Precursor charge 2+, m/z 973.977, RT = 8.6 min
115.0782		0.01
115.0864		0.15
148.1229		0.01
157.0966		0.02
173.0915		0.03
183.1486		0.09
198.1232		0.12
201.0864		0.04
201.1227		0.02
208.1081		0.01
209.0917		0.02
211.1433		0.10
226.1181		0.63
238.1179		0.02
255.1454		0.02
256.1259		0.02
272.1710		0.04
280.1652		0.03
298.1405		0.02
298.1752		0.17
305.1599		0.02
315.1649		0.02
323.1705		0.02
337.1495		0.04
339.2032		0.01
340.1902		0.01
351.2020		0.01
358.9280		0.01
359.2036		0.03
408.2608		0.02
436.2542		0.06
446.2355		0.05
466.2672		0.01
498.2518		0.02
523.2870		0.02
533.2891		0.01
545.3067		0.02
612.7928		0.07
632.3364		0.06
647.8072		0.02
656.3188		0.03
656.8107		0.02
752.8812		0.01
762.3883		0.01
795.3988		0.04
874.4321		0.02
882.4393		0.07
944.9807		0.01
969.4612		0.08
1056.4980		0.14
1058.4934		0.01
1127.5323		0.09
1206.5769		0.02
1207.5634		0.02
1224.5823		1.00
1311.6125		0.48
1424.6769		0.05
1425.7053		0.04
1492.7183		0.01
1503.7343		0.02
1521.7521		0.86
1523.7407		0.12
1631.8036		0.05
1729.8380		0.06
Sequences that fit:
1. AEPQPLSPASSSYSVSSPR, confident, 99%
Monoisotopic mass: 1945.9381 Da
Share of listed intensity explained: 87%
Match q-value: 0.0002
Precursor neutral mass: 1945.939 Da
Residues whose order the peaks leave open: A1-E2, P5-L6, P18-R19
Labelled peaks: 272.1710 [y2] | 359.2036 [y3] | 446.2355 [y4] | 545.3067 [y5] | 632.3364 [y6] | 795.3988 [y7] | 882.4393 [y8] | 969.4612 [y9] | 1056.4980 [y10] | 1127.5323 [y11] | 1224.5823 [y12] | 612.7928 [y12(2+)] | 1311.6125 [y13] | 656.3188 [y13(2+)] | 1521.7521 [y15] | 201.0864 [b2] | 298.1405 [b3] | 255.1454 [y2-17] | 1206.5769 [y12-18] | 1207.5634 [y12-17] | 647.8072 [y13-17(2+)] | 1503.7343 [y15-18] | 1631.8036 [y16-18] | 1729.8380 [y17-17] | 874.4321 [b9-17] | 173.0915 [a2] | 183.1486 [int. PL-28] | 198.1232 [int. PQ-28] | 201.1227 [int. LS] | 211.1433 [int. PL] | 226.1181 [int. PQ] | 280.1652 [int. PLS-18] | 298.1752 [int. PLS] | 323.1705 [int. PQP] | 339.2032 [int. QPL] | 436.2542 [int. PQPL] | 466.2672 [int. PLSPA] | 523.2870 [int. PQPLS]

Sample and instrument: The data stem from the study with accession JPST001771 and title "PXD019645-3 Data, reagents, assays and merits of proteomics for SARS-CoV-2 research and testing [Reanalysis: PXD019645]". Sample conditions: material: cells. Peptides were generated by digestion with trypsin. The mass spectrometer was Orbitrap Fusion Lumos.